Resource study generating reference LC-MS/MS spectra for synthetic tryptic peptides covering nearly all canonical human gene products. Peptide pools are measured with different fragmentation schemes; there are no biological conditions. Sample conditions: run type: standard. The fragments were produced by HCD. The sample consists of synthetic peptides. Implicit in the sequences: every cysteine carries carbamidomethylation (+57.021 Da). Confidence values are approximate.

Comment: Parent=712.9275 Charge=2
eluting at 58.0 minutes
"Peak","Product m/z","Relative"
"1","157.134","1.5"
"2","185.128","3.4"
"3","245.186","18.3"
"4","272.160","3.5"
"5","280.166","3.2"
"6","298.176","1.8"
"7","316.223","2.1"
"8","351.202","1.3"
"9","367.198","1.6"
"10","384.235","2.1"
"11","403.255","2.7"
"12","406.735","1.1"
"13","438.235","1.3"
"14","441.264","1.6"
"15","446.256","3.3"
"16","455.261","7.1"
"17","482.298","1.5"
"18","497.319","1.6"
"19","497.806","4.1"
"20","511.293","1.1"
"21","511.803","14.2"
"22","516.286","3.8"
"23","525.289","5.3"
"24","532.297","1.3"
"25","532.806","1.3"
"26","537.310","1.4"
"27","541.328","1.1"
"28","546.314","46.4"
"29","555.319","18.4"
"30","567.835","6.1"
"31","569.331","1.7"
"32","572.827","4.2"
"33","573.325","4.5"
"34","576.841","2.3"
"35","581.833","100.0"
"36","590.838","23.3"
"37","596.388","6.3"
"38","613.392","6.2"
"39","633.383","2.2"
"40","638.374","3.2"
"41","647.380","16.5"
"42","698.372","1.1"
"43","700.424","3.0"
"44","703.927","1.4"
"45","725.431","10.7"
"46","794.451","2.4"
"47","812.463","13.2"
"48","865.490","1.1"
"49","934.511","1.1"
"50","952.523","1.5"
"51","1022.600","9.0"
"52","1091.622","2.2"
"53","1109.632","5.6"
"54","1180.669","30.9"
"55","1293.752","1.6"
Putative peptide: NLRIVESPLSALL
Chance of being right: 99%
PTMs: none
Theoretical neutral mass: 1423.8399 Da
Explained intensity: 88%
Cleavages seen: 10 of 12
Observed mass: 1423.840 Da
Fragment assignments: b11-H2O^2 581.83; b10-H2O^2 546.31; b11 1180.67; b11^2 590.84; b10^2 555.32; y2 245.19; b12^2 647.38; b9^2 511.80; b7 812.46; b6 725.43; b9 1022.60; b8^2 455.26; b5 596.39; y6 613.39; b10 1109.63; LSA internal 272.16; AL internal 185.13; b8-H2O^2 446.26; b12-H2O^2 638.37; SPL-H2O internal 280.17; y7 700.42; y4 403.26; b7-H2O 794.45; b10-H2O 1091.62; y3 316.22; b3 384.24; SPL internal 298.18; b12 1293.75; b4 497.32; PLSAL internal 482.30; AL-CO internal 157.13; precursor-H2O^2 703.93; b7^2 406.74